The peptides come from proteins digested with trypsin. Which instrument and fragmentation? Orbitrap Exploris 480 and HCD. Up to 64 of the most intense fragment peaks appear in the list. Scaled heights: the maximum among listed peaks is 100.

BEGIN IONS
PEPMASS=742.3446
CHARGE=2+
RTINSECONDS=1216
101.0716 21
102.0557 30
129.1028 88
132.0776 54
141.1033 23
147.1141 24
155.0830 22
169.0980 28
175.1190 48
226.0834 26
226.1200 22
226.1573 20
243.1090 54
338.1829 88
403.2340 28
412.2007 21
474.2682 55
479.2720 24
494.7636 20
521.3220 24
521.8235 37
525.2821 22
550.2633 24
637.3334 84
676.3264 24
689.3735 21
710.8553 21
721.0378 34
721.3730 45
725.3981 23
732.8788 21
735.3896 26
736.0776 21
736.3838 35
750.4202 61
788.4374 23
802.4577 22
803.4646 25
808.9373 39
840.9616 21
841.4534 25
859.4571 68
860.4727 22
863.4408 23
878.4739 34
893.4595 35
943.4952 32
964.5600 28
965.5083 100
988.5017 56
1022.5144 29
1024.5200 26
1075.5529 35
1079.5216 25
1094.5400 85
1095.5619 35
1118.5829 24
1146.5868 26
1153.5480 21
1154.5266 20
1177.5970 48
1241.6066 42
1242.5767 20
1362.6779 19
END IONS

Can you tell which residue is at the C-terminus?
Arginine (R).

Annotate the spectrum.
y1 +R at 175.1190 | y3 +LD at 403.2340 | y4 +A at 474.2682 | y5 +Y at 637.3334 | y6 +L at 750.4202 | y7 +Q at 878.4739 | y8 +S at 965.5083 | y9 +E at 1094.5400 | b2 +NQ at 243.1090 | y7-H2O at 860.4727 | y11-H2O^2+ at 676.3264 | b2-NH3 at 226.0834 | Imm-Q at 101.0716 | Imm-E at 102.0557

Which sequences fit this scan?
NQM[+15.9949]ESQLYALDR 0.90

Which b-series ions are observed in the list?
b2.

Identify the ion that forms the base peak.
At m/z 965.5083 the ion is y8, which denotes the last 8 residues (SQLYALDR), charge 1+.